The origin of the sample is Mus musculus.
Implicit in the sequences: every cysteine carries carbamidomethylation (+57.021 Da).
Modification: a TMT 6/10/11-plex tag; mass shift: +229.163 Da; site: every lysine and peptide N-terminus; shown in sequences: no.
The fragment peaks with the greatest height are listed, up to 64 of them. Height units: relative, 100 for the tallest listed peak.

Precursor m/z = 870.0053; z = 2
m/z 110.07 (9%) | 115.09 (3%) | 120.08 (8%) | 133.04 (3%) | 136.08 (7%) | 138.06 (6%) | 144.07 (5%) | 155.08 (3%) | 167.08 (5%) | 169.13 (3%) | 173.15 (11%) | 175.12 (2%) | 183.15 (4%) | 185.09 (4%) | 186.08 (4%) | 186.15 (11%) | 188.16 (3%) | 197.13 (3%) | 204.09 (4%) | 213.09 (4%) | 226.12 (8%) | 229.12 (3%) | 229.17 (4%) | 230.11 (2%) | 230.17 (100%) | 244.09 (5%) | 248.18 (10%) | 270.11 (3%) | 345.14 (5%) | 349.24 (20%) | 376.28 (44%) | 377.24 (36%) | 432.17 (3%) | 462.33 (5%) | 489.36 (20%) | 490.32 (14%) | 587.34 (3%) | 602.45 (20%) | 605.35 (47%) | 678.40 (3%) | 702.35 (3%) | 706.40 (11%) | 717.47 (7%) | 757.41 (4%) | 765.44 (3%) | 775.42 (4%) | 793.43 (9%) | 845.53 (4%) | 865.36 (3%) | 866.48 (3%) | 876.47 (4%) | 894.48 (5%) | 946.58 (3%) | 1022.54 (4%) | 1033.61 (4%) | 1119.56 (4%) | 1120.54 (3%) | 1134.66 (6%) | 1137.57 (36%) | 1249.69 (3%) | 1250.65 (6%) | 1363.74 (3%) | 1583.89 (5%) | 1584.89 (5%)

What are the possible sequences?
M(+15.99)LFANSLDLIK
Conf.: very likely, 90%

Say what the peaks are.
{"tag ion": 230.17, "y1": 376.28, "b8": 1137.57, "y2": 489.36, "y3": 602.45, "Imm-F": 120.08, "y4": 717.47, "b9": 1250.65, "b7": 1022.54, "b8-H2O": 1119.56, "y9": 1249.69, "b10": 1363.74, "b8-NH3": 1120.54}

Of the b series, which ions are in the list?
b7, b8, b9 and b10.

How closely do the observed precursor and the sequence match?
Compared with the calculated m/z (870.0125), the error amounts to -8.3 ppm.